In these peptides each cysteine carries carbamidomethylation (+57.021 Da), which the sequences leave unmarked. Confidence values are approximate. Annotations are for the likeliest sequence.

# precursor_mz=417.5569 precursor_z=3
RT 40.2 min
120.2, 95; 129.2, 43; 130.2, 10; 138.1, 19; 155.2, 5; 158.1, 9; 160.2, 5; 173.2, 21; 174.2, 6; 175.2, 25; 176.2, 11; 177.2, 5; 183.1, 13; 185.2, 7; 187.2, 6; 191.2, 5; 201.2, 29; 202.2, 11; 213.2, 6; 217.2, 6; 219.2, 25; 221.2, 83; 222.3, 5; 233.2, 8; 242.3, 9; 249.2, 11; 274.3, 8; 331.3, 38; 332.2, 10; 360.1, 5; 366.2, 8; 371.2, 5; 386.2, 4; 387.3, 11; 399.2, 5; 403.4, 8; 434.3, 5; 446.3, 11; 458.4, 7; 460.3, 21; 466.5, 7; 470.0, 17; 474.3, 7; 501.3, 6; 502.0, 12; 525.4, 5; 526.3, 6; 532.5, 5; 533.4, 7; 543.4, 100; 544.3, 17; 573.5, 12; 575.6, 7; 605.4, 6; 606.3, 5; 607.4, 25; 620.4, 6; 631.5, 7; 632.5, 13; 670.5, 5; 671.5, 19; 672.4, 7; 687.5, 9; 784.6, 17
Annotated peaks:
175.2  y1
274.3  y2
331.3  y3
446.3  y4
543.4  y5
671.5  y6
784.6  y7
466.5  y8 2+
502.0  y9 2+
575.6  y10 2+
249.2  b2
403.4  b7 2+
525.4  y5-H2O
526.3  y5-NH3
221.2  a2
120.2  imm. F
544.3  y5 isotope
672.4  y6 isotope
Suggested sequence: TFAM(ox)IKPDGVR
Probability: 99%
Molecular formula: C55H91N15O16S | Error: -0.0 ppm | Share of listed intensity explained: 50% | Species: Deinococcus radiodurans | Observed mass: 1249.649 Da | Residues the ladder does not order: none

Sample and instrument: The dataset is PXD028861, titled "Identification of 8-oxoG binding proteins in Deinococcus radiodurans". Source organism: Deinococcus radiodurans R1 = ATCC 13939 = DSM 20539. Peptides were produced with trypsin as the protease. Fragmentation method: HCD. Fragments were measured at unit resolution, so match them within 0.5 m/z.